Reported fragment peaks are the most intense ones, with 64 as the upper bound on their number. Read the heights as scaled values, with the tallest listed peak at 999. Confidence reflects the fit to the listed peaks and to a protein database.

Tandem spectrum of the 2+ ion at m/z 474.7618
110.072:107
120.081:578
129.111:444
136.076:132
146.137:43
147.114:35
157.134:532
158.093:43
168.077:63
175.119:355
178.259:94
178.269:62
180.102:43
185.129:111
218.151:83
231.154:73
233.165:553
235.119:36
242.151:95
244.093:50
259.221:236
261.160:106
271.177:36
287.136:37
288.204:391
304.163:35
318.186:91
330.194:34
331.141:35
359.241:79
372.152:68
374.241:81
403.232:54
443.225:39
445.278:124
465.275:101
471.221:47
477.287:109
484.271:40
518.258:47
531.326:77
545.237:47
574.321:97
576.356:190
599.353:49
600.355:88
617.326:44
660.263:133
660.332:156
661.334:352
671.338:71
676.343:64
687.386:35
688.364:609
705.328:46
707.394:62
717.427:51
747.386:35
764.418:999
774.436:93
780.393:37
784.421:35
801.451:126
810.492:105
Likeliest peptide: FLNEAGVAK (confident)
Modifications: none; Molecular formula: C43H69N11O13; Calculated mass: 947.5076 Da; Error: +1.5 ppm; Matched intensity: 29%; Backbone bonds with an ion: 7 of 8; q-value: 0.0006; Precursor neutral mass: 947.509 Da; Order taken from the database: G6-V7
Assignments:
120.081	imm. F
147.114	y1
218.151	y2
233.165	a2
261.160	b2
372.152	int. NEAG
374.241	y4
445.278	y5
574.321	y6
671.338	y7-NH3
688.364	y7
784.421	y8-NH3
801.451	y8

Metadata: Sample organism: Rhizobium etli CFN 42. Experimental condition: strain: CFN42; material: free-living cells; setting: free-living culture; time: 6 h growth; medium: minimal medium with ammonium chloride and succinate. Proteolytic enzyme: trypsin. Run on LTQ, fragmented with HCD.